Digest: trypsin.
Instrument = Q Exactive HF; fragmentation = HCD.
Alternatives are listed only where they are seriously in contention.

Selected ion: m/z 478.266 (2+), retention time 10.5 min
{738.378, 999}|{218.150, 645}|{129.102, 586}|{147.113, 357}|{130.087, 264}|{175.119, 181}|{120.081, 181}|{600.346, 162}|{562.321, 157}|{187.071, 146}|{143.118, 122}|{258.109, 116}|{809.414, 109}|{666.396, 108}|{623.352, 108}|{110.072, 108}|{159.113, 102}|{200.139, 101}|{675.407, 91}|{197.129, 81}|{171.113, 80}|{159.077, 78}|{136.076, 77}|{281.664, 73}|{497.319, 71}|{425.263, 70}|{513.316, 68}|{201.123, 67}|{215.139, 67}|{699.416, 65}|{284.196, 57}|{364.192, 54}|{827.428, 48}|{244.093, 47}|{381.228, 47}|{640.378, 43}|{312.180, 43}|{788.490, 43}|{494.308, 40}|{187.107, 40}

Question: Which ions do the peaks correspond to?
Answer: y1 +K at 147.113, y2 +A at 218.150, b3 +[-17.0265]-QLR at 381.228, b4 +I at 494.308, b5 +E at 623.352, b5(2+) at 312.180, b6 +D at 738.378, b7 +A at 809.414, y1-H2O at 129.102, y1-NH3 at 130.087, y2-H2O at 200.139, y2-NH3 at 201.123, a2 at 197.129, int(DA-CO) at 159.077, int(DA) at 187.071

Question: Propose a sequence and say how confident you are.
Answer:
  [-17.0265]-QLRIEDAK, probability 99%

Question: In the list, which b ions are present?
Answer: b3, b4, b5, b6 and b7.

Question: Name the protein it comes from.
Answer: RuBisCO large subunit-binding protein subunit alpha, chloroplastic (LOC100846575, I1IW31), residues 428 to 435.